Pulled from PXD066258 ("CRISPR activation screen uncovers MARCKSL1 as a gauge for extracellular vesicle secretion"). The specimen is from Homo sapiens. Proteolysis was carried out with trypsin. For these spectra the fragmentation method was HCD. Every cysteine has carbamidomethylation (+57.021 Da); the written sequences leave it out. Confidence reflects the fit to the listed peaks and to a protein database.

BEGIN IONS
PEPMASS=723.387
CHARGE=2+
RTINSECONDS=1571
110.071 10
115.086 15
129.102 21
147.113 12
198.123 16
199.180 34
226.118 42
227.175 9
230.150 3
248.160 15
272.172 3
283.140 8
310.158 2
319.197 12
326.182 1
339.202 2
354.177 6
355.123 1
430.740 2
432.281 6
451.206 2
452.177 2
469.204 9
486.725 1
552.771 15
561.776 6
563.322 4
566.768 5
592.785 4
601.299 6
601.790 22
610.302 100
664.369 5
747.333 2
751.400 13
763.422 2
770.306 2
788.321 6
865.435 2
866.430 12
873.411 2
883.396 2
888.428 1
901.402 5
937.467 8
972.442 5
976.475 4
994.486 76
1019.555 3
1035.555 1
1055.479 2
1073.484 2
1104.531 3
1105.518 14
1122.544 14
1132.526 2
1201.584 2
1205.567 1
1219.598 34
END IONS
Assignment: IIPQGADSTMLATK (confident, 99%)
Modifications: none; Chemical formula: C62H108N16O21S; Calculated monoisotopic mass: 1444.7596 Da; Protein's organism: Homo sapiens; Measured neutral mass: 1444.759 Da; Residues whose order the peaks leave open: none
Explained peaks:
- 147.113: y1
- 248.160: y2
- 319.197: y3
- 432.281: y4
- 563.322: y5
- 664.369: y6
- 751.400: y7
- 866.430: y8
- 937.467: y9
- 994.486: y10
- 1122.544: y11
- 561.776: y11²⁺
- 1219.598: y12
- 610.302: y12²⁺
- 227.175: b2
- 129.102: y1-H2O
- 230.150: y2-H2O
- 976.475: y10-H2O
- 1104.531: y11-H2O
- 1105.518: y11-NH3
- 552.771: y11-H2O²⁺
- 1201.584: y12-H2O
- 601.299: y12-H2O²⁺
- 601.790: y12-NH3²⁺
- 865.435: b9-H2O
- 199.180: a2
- 198.123: internal PQ-CO
- 226.118: internal PQ
- 283.140: internal PQG
- 339.202: internal IPQ
- 354.177: internal PQGA
- 469.204: internal PQGAD